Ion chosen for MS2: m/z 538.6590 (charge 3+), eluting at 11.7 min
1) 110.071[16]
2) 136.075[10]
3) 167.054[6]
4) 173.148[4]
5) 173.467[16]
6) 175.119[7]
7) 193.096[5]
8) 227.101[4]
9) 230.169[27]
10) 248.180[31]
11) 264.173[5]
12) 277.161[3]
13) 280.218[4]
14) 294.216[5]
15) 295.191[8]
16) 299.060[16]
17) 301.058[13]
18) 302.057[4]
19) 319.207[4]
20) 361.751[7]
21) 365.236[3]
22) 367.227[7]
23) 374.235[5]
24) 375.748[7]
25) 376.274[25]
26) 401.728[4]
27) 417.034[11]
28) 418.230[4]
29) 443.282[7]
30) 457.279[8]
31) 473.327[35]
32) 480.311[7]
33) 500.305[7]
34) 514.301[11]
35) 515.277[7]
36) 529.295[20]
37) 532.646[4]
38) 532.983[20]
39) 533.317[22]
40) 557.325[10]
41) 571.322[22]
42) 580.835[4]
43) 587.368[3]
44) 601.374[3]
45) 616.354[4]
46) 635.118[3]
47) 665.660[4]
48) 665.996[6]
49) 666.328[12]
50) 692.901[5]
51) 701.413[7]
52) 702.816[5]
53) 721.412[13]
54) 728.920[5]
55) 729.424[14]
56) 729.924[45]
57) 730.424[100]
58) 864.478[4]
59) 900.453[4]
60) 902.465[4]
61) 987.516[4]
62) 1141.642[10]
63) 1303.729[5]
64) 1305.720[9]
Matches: {"[+229.1629]-K[+229.1629]YYNNPK[+229.1629]": "99%"}
Modified residues: a TMT 6/10/11-plex tag on the N-terminus, a TMT 6/10/11-plex tag on K1 and a TMT 6/10/11-plex tag on K7; Elemental formula: C67[13C]12H123N14[15N]3O18; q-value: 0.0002; Neutral mass: 1612.955 Da
Matched peaks: 136.075 -> Y immonium, 230.169 -> cleaved tag, 294.216 -> b(1)^2, 375.748 -> b(2)^2, 376.274 -> y(1), 457.279 -> b(3)^2, 473.327 -> y(2), 514.301 -> b(4)^2, 532.983 -> p-NH3^3, 533.317 -> p-NH3^3 13C, 571.322 -> b(5)^2, 587.368 -> y(3), 701.413 -> y(4), 864.478 -> y(5), 1141.642 -> b(5)

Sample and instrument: The sample is from Thermochaetoides thermophila. The sample: strain: CGMCC 3.17990; material: mycelium; medium: CCM medium; time: 3 days growth; temperature: 30, 50 and 55 °C mixed in one TMT set; fraction: 9. The peptides come from proteins digested with trypsin. The measurements used Q Exactive Plus as the mass spectrometer and HCD for fragmentation.